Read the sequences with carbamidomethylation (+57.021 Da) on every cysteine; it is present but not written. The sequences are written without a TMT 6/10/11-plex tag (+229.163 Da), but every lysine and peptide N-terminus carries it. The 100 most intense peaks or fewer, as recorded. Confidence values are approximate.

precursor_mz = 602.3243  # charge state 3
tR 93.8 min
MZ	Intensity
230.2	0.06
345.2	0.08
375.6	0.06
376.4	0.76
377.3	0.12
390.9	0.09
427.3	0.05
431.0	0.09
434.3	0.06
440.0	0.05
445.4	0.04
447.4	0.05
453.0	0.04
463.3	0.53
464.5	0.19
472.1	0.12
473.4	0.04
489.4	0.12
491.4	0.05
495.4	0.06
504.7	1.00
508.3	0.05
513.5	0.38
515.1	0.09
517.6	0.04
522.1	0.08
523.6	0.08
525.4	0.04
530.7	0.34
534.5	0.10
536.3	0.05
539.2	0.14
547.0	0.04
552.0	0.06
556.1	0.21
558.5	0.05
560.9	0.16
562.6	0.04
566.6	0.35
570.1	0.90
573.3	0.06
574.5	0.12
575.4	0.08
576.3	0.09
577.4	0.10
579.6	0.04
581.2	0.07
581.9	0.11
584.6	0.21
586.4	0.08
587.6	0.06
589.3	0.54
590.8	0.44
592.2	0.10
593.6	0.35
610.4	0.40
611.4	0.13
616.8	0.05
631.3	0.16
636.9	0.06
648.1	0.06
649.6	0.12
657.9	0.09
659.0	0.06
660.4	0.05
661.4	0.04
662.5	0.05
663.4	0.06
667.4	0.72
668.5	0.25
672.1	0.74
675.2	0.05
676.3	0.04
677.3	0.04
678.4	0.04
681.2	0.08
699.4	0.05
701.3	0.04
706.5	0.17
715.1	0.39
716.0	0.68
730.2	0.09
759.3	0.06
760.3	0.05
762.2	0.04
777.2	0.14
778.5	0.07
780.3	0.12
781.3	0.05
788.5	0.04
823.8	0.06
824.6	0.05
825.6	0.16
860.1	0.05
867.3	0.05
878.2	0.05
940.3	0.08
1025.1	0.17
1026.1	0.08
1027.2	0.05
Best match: DPYTATM[Oxidation]IGFSK
Match confidence: confident, 99%
Mods: oxidation on M7; Calculated mass: 1803.9483 Da; Error: +1.6 ppm; Protein match: TBC1 domain family member 15 (TBC1D15, Q8TC07); Protein's organism: Homo sapiens; Neutral mass: 1803.951 Da
Peak assignments:
| m/z | ion |
|---|---|
| 570.1 | b8²⁺ |
| 376.4 | y1 |
| 672.1 | b10²⁺ |
| 667.4 | y4 |
| 589.3 | b9-H2O²⁺ |
| 463.3 | y2 |
| 610.4 | y3 |
| 715.1 | b11²⁺ |
| 513.5 | b7²⁺ |
| 668.5 | y4+i |
| 706.5 | b4 or b11-H2O²⁺ |
| 560.9 | b8-H2O²⁺ |
| 777.2 | b5 |
| 611.4 | y3+i |
| 377.3 | y1+i |
| 780.3 | y5 |
| 577.4 | a3 |
| 431.0 | b6-H2O²⁺ |
| 390.9 | y5²⁺ |
| 515.1 | y7²⁺ |
| 345.2 | b1 |
| 781.3 | y5+i |

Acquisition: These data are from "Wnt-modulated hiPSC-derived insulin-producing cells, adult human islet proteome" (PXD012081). The biological material was derived from Homo sapiens. Enzyme used for proteolysis: trypsin. Spectra were acquired by CID fragmentation; the instrument was Orbitrap Fusion. Expect fragment mass errors of up to 0.5 m/z.